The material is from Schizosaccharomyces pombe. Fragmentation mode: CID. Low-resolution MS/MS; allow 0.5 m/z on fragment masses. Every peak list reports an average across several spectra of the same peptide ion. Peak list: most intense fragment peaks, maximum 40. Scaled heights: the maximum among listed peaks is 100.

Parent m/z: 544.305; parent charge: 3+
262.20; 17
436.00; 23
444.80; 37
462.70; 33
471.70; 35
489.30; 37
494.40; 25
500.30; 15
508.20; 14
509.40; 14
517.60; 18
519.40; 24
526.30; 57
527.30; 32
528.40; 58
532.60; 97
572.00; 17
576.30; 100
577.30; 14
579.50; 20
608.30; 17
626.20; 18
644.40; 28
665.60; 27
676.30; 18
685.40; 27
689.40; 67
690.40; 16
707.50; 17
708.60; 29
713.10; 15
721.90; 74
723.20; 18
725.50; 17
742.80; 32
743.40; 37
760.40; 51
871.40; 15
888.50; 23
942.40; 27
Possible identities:
1. STLTAGLVQALSNLDK	0.99
Modified residues: none
Formula: C70H123N19O25
Theoretical neutral mass: 1629.8938 Da
Intensity explained: 65%
Protein: C-1-tetrahydrofolate synthase, cytoplasmic (SPBC839.16, Q8WZJ7)
Position in protein: 381-396
Order not shown by the fragments: S1-T2, T4-A5, G6-L7, N13-L14
Peak annotations:
262.20,y_2
444.80,y_8++
462.70,b_10-H2O++
471.70,b_10++
489.30,y_4
494.40,y_9++
519.40,b_11-H2O++
528.40,b_11++
572.00,b_12++
576.30,y_5
577.30,y_5 13C
579.50,y_11++
644.40,b_7
665.60,y_13++
685.40,b_14++
689.40,y_6
690.40,y_6 13C
713.10,y_14-H2O++
721.90,y_14++
742.80,b_15++
760.40,y_7
871.40,b_9
888.50,y_8
942.40,b_10